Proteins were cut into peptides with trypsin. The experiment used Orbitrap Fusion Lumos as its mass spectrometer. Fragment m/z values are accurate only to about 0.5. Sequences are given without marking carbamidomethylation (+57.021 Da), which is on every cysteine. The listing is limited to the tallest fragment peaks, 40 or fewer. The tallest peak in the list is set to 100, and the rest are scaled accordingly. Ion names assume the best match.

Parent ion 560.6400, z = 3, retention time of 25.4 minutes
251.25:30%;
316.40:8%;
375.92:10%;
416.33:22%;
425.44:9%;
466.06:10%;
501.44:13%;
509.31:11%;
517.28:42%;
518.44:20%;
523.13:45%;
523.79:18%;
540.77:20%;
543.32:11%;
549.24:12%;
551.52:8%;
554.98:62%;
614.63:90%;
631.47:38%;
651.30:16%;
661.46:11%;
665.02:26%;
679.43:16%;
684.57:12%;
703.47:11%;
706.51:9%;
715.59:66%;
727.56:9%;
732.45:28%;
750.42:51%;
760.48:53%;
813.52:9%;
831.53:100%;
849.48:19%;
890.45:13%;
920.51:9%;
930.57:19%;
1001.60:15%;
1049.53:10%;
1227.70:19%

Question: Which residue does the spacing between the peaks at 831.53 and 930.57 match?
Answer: For a gap of 99.04, the match is valine (V), with residue mass 99.07.

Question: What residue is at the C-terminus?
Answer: Lysine (K)

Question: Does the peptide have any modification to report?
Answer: No reportable modification.

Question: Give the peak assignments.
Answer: 631.47 [y5], 316.40 [y5++], 760.48 [y6 +E], 831.53 [y7 +A], 930.57 [y8 +V], 466.06 [y8++], 1001.60 [y9 +A], 501.44 [y9++], 1227.70 [y11 +PE], 614.63 [y11++], 665.02 [y12++ +T], 715.59 [y13++ +T], 523.13 [y14+++ +H], 251.25 [b2 +LH], 679.43 [b6], 750.42 [b7 +A], 375.92 [b7++], 849.48 [b8 +V], 425.44 [b8++], 920.51 [b9 +A], 1049.53 [b10 +E], 813.52 [y7-H2O], 706.51 [y13-H2O++], 661.46 [b6-H2O], 732.45 [b7-H2O], 416.33 [y7++ or b8-H2O++], 554.98 [parent-H2O+++]

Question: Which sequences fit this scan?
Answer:
* LHTTPEAVAELNTRK (prob. 99%)